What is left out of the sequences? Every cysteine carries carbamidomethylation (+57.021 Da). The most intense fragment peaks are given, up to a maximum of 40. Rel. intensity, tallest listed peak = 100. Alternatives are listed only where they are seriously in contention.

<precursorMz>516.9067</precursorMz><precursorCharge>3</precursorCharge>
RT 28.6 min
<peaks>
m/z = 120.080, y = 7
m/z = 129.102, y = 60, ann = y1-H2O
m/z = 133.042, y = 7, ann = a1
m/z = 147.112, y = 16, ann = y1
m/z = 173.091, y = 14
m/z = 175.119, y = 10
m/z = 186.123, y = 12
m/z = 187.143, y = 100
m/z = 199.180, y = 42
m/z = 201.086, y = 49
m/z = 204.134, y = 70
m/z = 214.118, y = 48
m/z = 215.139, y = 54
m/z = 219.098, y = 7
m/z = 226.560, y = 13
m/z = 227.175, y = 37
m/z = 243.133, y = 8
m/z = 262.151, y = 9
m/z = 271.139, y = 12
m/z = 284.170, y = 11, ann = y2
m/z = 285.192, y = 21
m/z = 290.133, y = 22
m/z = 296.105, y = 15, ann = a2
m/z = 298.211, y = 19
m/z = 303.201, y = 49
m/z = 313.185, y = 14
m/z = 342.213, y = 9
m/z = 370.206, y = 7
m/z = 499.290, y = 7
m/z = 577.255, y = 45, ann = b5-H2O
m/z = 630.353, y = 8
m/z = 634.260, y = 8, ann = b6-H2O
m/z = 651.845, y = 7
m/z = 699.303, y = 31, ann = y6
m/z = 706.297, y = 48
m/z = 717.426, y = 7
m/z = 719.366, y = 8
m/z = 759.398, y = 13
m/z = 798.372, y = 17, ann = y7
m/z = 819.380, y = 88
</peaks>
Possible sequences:
* CYATVGVVGNEDHK	probable
Formula: C65H101N19O23S; Mass error: -3.6 ppm; Matched intensity: 20%; Backbone bonds with an ion: 4 of 13; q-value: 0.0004; Protein match: Large ribosomal subunit protein uL2 (rplB, H9UD94); Precursor neutral mass: 1547.698 Da; Residues whose order the peaks leave open: C1-V7, G9-D12

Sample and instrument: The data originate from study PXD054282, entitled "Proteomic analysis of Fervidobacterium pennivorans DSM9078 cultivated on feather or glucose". Sample origin: Fervidobacterium pennivorans DSM 9078. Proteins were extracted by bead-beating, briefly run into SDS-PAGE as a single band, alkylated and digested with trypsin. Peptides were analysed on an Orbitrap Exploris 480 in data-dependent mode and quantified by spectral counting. Experimental condition: strain: DSM 9078; genome: CP003260. Protease used: trypsin. Mass spectrometer: Orbitrap Exploris 480.